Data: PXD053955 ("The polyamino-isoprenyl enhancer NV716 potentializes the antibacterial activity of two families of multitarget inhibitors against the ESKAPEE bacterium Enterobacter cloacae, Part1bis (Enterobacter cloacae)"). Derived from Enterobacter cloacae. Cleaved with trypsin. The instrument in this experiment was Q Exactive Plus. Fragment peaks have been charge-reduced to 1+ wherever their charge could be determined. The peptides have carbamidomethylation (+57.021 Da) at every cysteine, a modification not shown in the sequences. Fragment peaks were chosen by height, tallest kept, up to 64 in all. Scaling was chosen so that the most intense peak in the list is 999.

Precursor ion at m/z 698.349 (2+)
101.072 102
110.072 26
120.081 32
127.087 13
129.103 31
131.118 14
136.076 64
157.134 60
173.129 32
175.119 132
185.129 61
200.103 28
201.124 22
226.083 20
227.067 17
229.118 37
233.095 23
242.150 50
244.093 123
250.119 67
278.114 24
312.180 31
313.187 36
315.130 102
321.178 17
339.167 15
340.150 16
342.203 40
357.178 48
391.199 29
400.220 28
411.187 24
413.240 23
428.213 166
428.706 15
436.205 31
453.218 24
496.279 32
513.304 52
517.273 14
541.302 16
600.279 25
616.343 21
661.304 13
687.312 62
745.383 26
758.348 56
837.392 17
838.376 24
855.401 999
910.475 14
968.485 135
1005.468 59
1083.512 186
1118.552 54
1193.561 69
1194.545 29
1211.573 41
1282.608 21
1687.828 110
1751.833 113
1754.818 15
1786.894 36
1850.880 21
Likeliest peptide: LAQDLPASFYDR [confident]
Modified residues: none; Theoretical neutral mass: 1394.6830 Da; Intensity explained: 72%; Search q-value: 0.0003; From protein: Oxidoreductase (HWQ14_07395, A0A7H8UCG1); Protein positions: 282-293; Protein's organism: Enterobacter cloacae; Measured neutral mass: 1394.683 Da
Peaks accounted for: {"y7": 855.401, "y9": 1083.512, "b4": 428.213, "y8": 968.485, "y1": 175.119, "QD internal": 244.093, "Q immonium": 101.072, "AQD internal": 315.130, "y10-18": 1193.561, "Y immonium": 136.076, "y5": 687.312, "b2": 185.129, "a2": 157.134, "y6": 758.348, "a5": 513.304, "QDL internal": 357.178, "y10": 1211.573, "DL internal": 229.118, "b3": 313.187, "F immonium": 120.081, "y10-17": 1194.545, "AQ internal": 200.103, "a4": 400.220, "y4": 600.279, "y7-17": 838.376, "b4-17": 411.187, "DL-28 internal": 201.124, "y11": 1282.608, "y7-18": 837.392, "b5": 541.302}